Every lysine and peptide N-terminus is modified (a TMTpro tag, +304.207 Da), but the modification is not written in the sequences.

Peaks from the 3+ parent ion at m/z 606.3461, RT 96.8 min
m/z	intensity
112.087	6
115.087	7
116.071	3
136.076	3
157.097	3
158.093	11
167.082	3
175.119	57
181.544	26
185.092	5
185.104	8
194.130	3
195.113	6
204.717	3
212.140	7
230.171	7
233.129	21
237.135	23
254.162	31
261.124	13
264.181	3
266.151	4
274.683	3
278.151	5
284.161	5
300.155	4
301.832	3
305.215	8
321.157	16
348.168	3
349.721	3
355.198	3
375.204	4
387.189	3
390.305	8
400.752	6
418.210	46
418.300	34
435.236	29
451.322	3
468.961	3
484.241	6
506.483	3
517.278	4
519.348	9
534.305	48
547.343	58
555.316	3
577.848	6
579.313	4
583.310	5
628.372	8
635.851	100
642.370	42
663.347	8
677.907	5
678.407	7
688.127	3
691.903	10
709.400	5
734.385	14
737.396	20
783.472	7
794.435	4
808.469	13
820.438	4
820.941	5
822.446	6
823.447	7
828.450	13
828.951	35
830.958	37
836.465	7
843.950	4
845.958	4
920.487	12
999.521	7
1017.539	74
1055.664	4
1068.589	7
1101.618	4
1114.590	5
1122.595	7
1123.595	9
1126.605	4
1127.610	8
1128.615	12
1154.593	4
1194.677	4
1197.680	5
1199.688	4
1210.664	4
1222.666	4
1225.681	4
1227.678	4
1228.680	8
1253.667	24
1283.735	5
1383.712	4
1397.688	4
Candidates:
- LEPRPSVAEVPYR (0.99)
Modifications: only the fixed ones; Molecular formula: C76[13C]7H134N20[15N]2O23; Intensity explained: 64%; Backbone bonds with an ion: 9 of 12; Species: Mus musculus; Order not fixed by the main ion series: P3-R4, S6-V7, P11-Y12
Annotated peaks: 175.119 y1 +R; 435.236 y3 +PY; 534.305 y4 +V; 663.347 y5 +E; 734.385 y6 +A; 920.487 y8 +SV; 1017.539 y9 +P; 635.851 y11(2+) +PR; 418.300 b1 +L; 547.343 b2 +E; 400.752 b4(2+) +PR; 577.848 b8(2+); 1283.735 b9 +E; 642.370 b9(2+); 691.903 b10(2+) +V; 158.093 y1-NH3; 321.157 y2-NH3; 418.210 y3-NH3; 517.278 y4-NH3; 999.521 y9-H2O; 1253.667 y11-NH3; 783.472 b4-NH3; 390.305 a1; 519.348 a2; 157.097 int(PS-CO); 167.082 int(PS-H2O); 185.092 int(PS); 233.129 int(PY-CO); 254.162 int(PR); 261.124 int(PY); 266.151 int(PSV-H2O); 284.161 int(PSV); 300.155 int(VAE); 355.198 int(PSVA); 387.189 int(SVAE); 484.241 int(PSVAE); 583.310 int(PSVAEV); 112.087 imm R-NH3; 136.076 imm Y; 305.215 tag ion

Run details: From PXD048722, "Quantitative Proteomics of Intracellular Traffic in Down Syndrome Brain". The analysed material came from Mus musculus. The study asks whether chronic fluoxetine treatment in young adulthood changes the synaptic proteome of the cerebral cortex in the Ts65Dn Down syndrome mouse model compared with euploid littermates. Male trisomic and euploid mice received fluoxetine or water from 28 to 88 days of age (4 per group), and synaptic fractions were compared by multiplexed quantitative proteomics. Conditions of this sample: strain: Ts65Dn x B6C3F1 offspring; material: cerebral cortex synaptic fraction; extract: Triton-insoluble synaptic fraction. Digestion enzyme: trypsin. Instrument = Orbitrap Fusion.